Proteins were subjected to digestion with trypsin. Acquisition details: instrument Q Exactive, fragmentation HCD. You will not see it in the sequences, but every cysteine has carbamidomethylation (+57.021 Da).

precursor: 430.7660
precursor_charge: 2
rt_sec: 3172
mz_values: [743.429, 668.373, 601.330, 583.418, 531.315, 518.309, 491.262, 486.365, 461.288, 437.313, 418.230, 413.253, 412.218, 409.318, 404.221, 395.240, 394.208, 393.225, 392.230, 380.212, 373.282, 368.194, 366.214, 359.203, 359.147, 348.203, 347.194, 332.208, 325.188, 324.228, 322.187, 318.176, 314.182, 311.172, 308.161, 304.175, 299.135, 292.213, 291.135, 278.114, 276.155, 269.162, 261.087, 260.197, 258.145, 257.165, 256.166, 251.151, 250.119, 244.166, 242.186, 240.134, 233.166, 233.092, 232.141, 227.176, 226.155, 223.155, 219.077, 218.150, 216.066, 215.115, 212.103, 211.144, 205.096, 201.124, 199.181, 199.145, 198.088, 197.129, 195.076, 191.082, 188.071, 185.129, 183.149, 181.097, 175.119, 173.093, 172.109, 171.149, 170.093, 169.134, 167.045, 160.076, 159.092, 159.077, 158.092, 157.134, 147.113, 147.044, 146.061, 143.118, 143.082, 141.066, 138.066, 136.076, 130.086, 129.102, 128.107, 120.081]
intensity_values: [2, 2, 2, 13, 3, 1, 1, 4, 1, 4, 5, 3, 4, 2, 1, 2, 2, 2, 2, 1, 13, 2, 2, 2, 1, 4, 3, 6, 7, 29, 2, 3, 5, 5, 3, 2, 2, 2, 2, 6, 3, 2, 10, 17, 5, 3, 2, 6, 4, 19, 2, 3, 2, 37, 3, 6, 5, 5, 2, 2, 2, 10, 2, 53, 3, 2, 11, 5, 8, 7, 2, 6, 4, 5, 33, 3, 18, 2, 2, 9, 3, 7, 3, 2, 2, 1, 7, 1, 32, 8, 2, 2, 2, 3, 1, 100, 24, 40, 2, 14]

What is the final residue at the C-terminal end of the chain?
Lysine, written K.

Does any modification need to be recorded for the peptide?
The answer is no.

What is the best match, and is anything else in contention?
* YNPIILK (0.98)

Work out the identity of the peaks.
- y1, 147.113
- y2, 260.197
- y3, 373.282
- y4, 486.365
- y5, 583.418
- y5^2, 292.213
- b2, 278.114
- b5, 601.330
- y1-H2O, 129.102
- y1-NH3, 130.086
- y2-H2O, 242.186
- b2-NH3, 261.087
- a2, 250.119
- internal PII, 324.228
- internal NPI, 325.188
- internal PIIL, 437.313
- Y immonium, 136.076

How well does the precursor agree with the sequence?
The m/z calculates to 430.7656, so the error is +0.8 ppm.

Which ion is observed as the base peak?
The peak at m/z 136.076 comes from Y immonium, that is, the immonium ion of tyrosine.

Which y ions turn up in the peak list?
y1, y2, y3, y4 and y5.

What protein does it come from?
Tetratricopeptide repeat protein (TDE_1372, Q73MY4), residues 430 to 436.